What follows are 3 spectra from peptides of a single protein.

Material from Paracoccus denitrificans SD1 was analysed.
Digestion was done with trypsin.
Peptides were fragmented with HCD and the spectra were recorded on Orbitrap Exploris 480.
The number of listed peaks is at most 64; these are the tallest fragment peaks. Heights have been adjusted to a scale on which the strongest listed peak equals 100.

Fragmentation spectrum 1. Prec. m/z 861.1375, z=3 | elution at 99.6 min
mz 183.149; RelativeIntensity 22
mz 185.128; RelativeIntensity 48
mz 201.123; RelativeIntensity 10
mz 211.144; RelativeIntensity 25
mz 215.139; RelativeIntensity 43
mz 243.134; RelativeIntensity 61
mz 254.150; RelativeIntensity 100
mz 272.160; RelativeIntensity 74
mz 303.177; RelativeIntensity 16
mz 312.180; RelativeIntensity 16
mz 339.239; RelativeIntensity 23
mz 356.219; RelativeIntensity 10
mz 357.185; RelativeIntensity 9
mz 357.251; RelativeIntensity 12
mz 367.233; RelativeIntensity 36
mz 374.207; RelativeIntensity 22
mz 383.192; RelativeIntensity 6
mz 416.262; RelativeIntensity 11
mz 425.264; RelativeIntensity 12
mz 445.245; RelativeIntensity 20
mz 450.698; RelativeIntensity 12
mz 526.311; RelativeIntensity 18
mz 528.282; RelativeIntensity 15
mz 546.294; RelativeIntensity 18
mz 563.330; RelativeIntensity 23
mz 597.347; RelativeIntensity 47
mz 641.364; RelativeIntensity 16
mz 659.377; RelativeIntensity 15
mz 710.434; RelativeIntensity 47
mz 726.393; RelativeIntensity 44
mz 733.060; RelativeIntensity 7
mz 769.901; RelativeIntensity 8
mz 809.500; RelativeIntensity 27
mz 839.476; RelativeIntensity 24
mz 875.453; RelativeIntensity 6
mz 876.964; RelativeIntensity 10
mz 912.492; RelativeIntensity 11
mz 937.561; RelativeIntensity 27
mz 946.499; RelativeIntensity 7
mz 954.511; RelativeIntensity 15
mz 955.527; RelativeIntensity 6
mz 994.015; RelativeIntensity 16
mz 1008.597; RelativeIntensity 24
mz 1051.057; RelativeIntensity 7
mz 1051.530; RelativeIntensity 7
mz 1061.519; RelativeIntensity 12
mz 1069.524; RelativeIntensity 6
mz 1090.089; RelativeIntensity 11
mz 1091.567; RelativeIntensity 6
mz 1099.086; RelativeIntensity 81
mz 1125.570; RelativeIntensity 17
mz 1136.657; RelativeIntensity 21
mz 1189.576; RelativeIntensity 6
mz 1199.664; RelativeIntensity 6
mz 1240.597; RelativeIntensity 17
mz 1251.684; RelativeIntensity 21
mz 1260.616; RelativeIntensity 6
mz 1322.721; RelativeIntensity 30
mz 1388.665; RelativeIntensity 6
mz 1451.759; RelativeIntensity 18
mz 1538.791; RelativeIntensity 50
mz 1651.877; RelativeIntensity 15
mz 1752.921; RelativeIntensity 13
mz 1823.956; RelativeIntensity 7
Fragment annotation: {"y2+": 312.18, "y3+": 425.26, "y4+": 526.31, "y5+": 597.35, "y6+": 710.43, "y7+": 809.50, "y8+": 937.56, "y9+": 1008.60, "y10+": 1136.66, "y11+": 1251.68, "y12+": 1322.72, "y13+": 1451.76, "y13++": 726.39, "y14+": 1538.79, "y14++": 769.90, "y15+": 1651.88, "y16+": 1752.92, "y16++": 876.96, "y17+": 1823.96, "y17++": 912.49, "y18++": 994.02, "y20++": 1099.09, "b2+": 185.13, "b3+": 272.16, "y20-H2O++": 1090.09, "b3-H2O+": 254.15, "b4-H2O+": 367.23, "int. IP-CO": 183.15, "int. LS": 201.12, "int. IP": 211.14, "int. TL": 215.14, "int. PLY": 374.21, "int. PLYA": 445.25, "int. PLYAT": 546.29, "int. PLYATL": 659.38}
Plausible peptides:
#1 ALSIPLYATLSEADQAQVIATLHR: 0.99

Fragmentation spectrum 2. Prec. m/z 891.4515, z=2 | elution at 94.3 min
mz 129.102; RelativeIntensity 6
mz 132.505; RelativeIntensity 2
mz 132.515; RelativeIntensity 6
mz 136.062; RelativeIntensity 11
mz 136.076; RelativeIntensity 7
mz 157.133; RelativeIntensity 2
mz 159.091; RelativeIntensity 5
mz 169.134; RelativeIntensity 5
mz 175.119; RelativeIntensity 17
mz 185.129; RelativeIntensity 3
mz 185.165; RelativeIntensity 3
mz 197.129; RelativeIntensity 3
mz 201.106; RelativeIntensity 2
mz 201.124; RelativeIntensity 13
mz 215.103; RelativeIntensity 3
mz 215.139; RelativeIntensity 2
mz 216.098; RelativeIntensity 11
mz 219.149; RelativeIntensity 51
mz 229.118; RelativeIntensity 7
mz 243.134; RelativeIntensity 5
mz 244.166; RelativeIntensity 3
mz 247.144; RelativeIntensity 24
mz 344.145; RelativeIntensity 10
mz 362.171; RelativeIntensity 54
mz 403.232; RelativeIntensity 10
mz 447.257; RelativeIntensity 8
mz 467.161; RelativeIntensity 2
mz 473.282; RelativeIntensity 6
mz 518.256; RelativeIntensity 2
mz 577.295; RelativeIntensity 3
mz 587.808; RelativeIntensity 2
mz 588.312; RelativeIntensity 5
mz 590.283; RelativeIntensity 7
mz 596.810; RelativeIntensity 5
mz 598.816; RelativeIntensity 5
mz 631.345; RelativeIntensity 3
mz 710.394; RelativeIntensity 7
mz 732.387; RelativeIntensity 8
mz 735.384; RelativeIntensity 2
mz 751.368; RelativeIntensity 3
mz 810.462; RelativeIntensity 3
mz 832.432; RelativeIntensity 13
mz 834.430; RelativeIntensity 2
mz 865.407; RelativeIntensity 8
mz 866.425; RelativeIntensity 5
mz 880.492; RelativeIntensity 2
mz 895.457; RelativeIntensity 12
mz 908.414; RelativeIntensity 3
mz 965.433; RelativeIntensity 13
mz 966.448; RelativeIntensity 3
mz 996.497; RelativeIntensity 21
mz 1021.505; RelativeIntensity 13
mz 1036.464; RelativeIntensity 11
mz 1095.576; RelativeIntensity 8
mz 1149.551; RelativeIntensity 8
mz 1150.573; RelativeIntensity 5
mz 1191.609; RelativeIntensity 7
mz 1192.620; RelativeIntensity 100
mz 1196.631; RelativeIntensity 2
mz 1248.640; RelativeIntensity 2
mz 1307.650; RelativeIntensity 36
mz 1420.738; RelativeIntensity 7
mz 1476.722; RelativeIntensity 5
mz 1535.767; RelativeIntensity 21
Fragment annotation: {"y1+": 175.12, "y3+": 403.23, "y4+": 518.26, "y5+": 631.35, "y6+": 732.39, "y7+": 895.46, "y8+": 996.50, "y9+": 1095.58, "y10+": 1192.62, "y10++": 596.81, "y11+": 1307.65, "y12+": 1420.74, "y13+": 1535.77, "b2+": 247.14, "b3+": 362.17, "b5+": 590.28, "y10-H2O++": 587.81, "y10-NH3++": 588.31, "a2+": 219.15, "int. PV-CO": 169.13, "int. PV": 197.13, "int. VT": 201.12, "int. VD": 215.10, "int. TL": 215.14, "int. DI": 229.12, "int. DID": 344.15, "Imm-Y": 136.08}
Plausible peptides:
#1 FVDIDPVTYTLDLDR: 0.99

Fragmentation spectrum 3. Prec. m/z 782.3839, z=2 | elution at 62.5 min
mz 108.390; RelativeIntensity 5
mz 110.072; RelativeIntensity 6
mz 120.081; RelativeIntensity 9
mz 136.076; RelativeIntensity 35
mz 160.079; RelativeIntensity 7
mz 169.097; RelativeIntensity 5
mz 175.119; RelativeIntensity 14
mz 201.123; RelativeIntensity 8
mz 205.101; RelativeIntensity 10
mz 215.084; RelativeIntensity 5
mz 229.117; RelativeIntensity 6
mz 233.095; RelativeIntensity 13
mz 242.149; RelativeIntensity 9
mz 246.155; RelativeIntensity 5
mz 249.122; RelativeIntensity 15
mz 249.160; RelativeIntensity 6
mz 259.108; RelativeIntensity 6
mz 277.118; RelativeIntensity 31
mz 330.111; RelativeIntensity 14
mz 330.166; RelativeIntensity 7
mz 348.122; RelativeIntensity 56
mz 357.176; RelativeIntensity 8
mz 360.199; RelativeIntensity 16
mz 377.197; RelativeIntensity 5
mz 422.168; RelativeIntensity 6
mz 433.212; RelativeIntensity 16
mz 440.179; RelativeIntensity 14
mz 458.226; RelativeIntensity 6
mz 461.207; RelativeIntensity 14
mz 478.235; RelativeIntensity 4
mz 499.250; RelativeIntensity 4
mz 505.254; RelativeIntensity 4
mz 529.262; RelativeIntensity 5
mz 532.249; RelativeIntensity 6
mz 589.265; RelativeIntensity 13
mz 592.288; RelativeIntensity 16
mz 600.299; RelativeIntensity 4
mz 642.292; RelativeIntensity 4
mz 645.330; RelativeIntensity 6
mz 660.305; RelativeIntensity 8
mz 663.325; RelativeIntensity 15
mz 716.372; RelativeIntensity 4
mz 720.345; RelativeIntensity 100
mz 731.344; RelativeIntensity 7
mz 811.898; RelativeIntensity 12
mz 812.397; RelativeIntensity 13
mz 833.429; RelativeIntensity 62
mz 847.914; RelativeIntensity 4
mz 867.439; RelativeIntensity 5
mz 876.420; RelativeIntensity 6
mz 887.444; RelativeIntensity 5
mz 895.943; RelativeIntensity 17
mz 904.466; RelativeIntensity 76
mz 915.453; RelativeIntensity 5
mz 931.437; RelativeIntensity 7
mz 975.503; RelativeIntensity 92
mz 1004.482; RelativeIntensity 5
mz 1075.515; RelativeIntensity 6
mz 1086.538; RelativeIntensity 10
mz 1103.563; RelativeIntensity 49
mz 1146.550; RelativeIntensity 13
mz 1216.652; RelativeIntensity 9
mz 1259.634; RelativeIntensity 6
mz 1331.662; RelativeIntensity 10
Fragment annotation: {"y1+": 175.12, "y2+": 246.16, "y3+": 377.20, "y4+": 505.25, "y5+": 592.29, "y6+": 663.33, "y7+": 720.35, "y8+": 833.43, "y9+": 904.47, "y10+": 975.50, "y11+": 1103.56, "y12+": 1216.65, "y13+": 1331.66, "b2+": 233.10, "b3+": 348.12, "b4+": 461.21, "b5+": 589.27, "b6+": 660.31, "b7+": 731.34, "y9-NH3+": 887.44, "y11-NH3+": 1086.54, "b2-H2O+": 215.08, "b3-H2O+": 330.11, "b6-H2O+": 642.29, "a2+": 205.10, "a4+": 433.21, "int. DL-CO": 201.12, "int. DL": 229.12, "int. LQ": 242.15, "int. TDL": 330.17, "int. DLQ": 357.18, "int. TDLQ": 458.23}
Plausible peptides:
#1 MTDLQAALGASQMAR: 0.99

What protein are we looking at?
DegT/DnrJ/EryC1/StrS aminotransferase (Pden_3557, A1B7Y3).

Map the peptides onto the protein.
FVDIDPVTYTLDLDR (96-110), MTDLQAALGASQMAR (245-259), ALSIPLYATLSEADQAQVIATLHR (358-381).

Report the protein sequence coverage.
In residues: 54 of 384, or 14%.